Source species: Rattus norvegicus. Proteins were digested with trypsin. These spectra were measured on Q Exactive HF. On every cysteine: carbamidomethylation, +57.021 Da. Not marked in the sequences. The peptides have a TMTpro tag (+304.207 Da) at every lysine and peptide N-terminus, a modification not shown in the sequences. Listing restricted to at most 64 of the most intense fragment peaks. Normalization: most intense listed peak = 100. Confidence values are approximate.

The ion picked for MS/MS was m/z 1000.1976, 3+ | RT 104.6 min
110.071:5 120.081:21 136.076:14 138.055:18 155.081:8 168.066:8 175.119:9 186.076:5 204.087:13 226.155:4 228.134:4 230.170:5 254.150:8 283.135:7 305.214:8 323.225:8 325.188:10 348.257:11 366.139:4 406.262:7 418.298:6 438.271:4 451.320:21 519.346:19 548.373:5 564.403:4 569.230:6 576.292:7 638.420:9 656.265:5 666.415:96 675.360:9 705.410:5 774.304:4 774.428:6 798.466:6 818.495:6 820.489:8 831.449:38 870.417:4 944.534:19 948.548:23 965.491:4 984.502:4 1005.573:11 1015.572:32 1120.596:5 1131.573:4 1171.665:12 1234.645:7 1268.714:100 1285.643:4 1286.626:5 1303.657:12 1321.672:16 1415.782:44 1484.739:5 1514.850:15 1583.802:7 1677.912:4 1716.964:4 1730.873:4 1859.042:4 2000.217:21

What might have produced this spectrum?
TLFPGQGN(deam)NSYVFPGVALGVVACGLR (fairly confident)

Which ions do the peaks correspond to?
175.119: y1 | 576.292: y5 | 675.360: y6 | 774.428: y7 | 831.449: y8 | 944.534: y9 | 1015.572: y10 | 1171.665: y12 | 1268.714: y13 | 1415.782: y14 | 1514.850: y15 | 1677.912: y16 | 406.262: b1 | 519.346: b2 | 666.415: b3 | 820.489: b5 | 948.548: b6 | 1005.573: b7 | 1120.596: b8 | 1234.645: b9 | 1321.672: b10 | 1484.739: b11 | 1583.802: b12 | 1730.873: b13 | 1303.657: b10-18 | 638.420: a3 | 155.081: PG internal | 228.134: GVA internal | 254.150: PGV internal | 325.188: PGVA internal | 438.271: PGVAL internal | 569.230: PGQGN(deam)N internal | 120.081: F immonium | 136.076: Y immonium | 305.214: tag ion